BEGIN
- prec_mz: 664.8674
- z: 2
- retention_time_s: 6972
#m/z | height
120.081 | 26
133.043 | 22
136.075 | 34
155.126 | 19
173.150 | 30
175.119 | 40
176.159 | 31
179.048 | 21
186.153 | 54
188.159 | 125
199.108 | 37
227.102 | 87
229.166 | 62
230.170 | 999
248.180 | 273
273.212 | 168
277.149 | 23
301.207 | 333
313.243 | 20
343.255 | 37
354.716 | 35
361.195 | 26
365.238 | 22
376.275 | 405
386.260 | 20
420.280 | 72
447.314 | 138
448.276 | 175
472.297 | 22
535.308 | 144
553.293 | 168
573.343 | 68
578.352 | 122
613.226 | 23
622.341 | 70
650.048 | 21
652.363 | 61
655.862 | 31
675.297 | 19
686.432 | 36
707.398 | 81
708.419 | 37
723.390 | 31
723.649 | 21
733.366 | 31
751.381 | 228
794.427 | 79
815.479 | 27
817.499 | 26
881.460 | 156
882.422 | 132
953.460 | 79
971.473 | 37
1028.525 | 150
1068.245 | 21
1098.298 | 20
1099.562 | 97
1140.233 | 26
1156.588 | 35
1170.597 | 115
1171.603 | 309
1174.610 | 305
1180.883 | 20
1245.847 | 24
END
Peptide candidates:
* [TMT6plex]-AFSSEMAK[TMT6plex] (prob. 99%)
Modifications: a TMT 6/10/11-plex tag on the N-terminus and a TMT 6/10/11-plex tag on K8
Bond coverage: 7 of 7
Source protein: Protein mono-ADP-ribosyltransferase PARP9 (PARP9, Q8IXQ6)
Observed mass: 1327.720 Da
Marked peaks: immonium F (120.081), intact tag (230.170), a1 (273.212), b1 (301.207), y1 (376.275), a2 (420.280), y2 (447.314), b2 (448.276), b3 (535.308), y3 (578.352), b4 (622.341), parent-18^2+ (655.862), y4 (707.398), a5 (723.390), b5-18 (733.366), b5 (751.381), y5 (794.427), y6 (881.460), b6 (882.422), b7 (953.460), y7 (1028.525)

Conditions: organism=Homo sapiens. The sample: material: lung tissue; clinical group: never-smoker lung adenocarcinoma without EGFR or ALK alteration; extract: tryptic peptides, high-pH reversed-phase fraction, global proteome; fraction: 4. Proteolysis was carried out with trypsin. Acquired on Q Exactive with HCD.